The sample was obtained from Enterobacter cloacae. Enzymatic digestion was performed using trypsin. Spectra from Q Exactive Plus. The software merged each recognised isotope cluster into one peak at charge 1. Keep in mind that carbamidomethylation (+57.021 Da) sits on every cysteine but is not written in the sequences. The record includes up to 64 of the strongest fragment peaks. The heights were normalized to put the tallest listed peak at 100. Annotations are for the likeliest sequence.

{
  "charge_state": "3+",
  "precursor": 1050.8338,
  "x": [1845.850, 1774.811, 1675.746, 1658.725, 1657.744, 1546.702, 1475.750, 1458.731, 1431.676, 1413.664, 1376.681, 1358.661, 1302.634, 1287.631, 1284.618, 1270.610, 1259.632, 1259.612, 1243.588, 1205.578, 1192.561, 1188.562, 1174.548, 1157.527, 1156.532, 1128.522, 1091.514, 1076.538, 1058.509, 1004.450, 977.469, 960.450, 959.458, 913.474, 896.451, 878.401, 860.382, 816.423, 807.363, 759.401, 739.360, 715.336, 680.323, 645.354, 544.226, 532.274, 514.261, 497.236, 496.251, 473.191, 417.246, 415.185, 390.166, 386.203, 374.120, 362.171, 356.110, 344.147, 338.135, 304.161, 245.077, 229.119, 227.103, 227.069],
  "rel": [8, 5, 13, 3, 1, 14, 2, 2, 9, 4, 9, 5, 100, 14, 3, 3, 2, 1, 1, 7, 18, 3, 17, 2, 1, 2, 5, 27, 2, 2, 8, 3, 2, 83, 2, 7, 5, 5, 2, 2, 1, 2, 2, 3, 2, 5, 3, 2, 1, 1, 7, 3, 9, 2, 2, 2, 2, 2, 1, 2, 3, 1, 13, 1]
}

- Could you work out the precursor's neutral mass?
  3149.480 Da, the result of (m/z minus 1.00728) times 3.

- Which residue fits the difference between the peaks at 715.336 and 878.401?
  The gap is 163.065, which matches tyrosine (Y), residue mass 163.063.

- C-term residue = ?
  R, that is, arginine.

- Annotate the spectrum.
  304.161 is y_2, 417.246 is y_3, 532.274 is y_4, 645.354 is y_5, 759.401 is y_6, 816.423 is y_7, 913.474 is y_8, 1076.538 is y_9, 1205.578 is y_10, 1302.634 is y_11, 1431.676 is y_12, 1546.702 is y_13, 1675.746 is y_14, 1774.811 is y_15, 1845.850 is y_16, 386.203 is b_5, 514.261 is b_7, 715.336 is b_9, 878.401 is b_10, 977.469 is b_11, 1091.514 is b_12, 1192.561 is b_13, 1376.681 is b_15, 1475.750 is b_16, 896.451 is y_8-NH3, 1188.562 is y_10-NH3, 1284.618 is y_11-H2O, 1413.664 is y_12-H2O, 1657.744 is y_14-H2O, 1658.725 is y_14-NH3, 496.251 is b_7-H2O, 860.382 is b_10-H2O, 959.458 is b_11-H2O, 960.450 is b_11-NH3, 1174.548 is b_13-H2O, 1287.631 is b_14-H2O, 1358.661 is b_15-H2O, 1458.731 is b_16-NH3, 227.103 is int. EP, 229.119 is int. VE, 245.077 is int. ED, 344.147 is int. VED, 356.110 is int. EDE-H2O, 374.120 is int. EDE, 390.166 is int. PEY, 415.185 is int. AVED, 473.191 is int. VEDE, 497.236 is int. PGNLD

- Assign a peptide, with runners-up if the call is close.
  VASGAGASNYVNTIAVEDEPEYPGNLDLER
Match confidence: 99%
Could also be: none found

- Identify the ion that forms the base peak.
  m/z: 1302.634 | Ion: y_11 | Description: the last 11 residues (PEYPGNLDLER), charge 1+